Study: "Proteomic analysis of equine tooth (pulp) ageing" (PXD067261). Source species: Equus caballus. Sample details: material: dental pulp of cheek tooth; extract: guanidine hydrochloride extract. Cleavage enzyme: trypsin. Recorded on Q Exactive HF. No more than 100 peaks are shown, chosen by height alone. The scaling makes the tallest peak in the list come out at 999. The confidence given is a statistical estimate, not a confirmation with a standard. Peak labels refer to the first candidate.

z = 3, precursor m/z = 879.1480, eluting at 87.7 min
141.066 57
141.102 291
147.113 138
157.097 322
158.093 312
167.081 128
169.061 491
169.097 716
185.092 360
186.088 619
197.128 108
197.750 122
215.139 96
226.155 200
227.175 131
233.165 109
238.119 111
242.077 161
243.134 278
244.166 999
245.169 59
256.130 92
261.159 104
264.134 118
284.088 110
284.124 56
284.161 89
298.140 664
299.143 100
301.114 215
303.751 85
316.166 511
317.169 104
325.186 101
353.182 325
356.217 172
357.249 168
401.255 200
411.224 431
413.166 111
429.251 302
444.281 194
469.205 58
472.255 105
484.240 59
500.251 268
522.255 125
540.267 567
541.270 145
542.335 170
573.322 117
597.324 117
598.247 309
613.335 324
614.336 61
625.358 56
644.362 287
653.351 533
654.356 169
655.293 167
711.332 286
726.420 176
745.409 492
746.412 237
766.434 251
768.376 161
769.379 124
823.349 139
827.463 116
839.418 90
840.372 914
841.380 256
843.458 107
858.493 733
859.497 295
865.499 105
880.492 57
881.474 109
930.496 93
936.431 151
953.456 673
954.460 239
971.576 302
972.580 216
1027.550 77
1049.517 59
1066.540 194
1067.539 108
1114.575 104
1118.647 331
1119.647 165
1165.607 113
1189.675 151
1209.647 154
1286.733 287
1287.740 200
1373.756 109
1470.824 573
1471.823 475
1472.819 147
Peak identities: {"141.10": "int. PA-CO", "147.11": "y1", "157.10": "int. PS-CO", "158.09": "a2", "167.08": "int. PS-H2O", "169.06": "b2-NH3", "169.10": "int. PA", "185.09": "int. PS", "186.09": "b2", "197.13": "int. VP", "215.14": "int. LT", "226.16": "y2-H2O", "227.18": "int. LI", "233.17": "int. FI-CO", "238.12": "int. SPA-H2O", "243.13": "int. EL", "244.17": "y2", "245.17": "y2 isotope", "256.13": "int. SPA", "261.16": "int. FI", "284.09": "b3-NH3", "284.12": "int. ADP", "284.16": "int. VPS", "298.14": "int. PAE", "299.14": "int. PAE isotope", "301.11": "b3", "316.17": "int. PAF", "317.17": "int. PAF isotope", "353.18": "int. PSPA", "356.22": "int. LEL", "357.25": "y3", "411.22": "int. PAEL", "413.17": "int. DPAE", "429.25": "int. PAFI", "444.28": "y4", "469.21": "b5", "500.25": "int. PSPAF", "540.27": "int. PAELE", "541.27": "int. PAELE isotope", "542.34": "int. PAFIL", "573.32": "y5", "598.25": "b6", "613.34": "int. PSPAFI", "614.34": "int. PSPAFI isotope", "644.36": "y6", "653.35": "int. PAELEL", "654.36": "int. PAELEL isotope", "711.33": "b7", "745.41": "y7", "746.41": "y7 isotope", "823.35": "b8-NH3", "840.37": "b8", "841.38": "b8 isotope", "858.49": "y8", "859.50": "y8 isotope", "936.43": "b9-NH3", "953.46": "b9", "954.46": "b9 isotope", "971.58": "y9", "972.58": "y9 isotope", "1049.52": "b10-NH3", "1066.54": "b10", "1067.54": "b10 isotope", "1118.65": "y10", "1119.65": "y10 isotope", "1165.61": "b11", "1189.68": "y11", "1286.73": "y12", "1287.74": "y12 isotope", "1373.76": "y13", "1470.82": "y14", "1471.82": "y14 isotope", "1472.82": "y14 2nd isotope"}
Suggested sequence: NADPAELELIVPSPAFILTAESLPK
Match probability: 99%
PTMs: none
Formula: C121H195N27O38
Monoisotopic mass: 2634.4156 Da
Mass error: +2.5 ppm
Explained intensity: 86%
Source protein: Collagen alpha-3(VI) chain (COL6A3, A0A5F5PTP6)
Taxon: Equus caballus
Measured neutral mass: 2634.422 Da
Order not fixed by the main ion series: N1-A2, P4-A5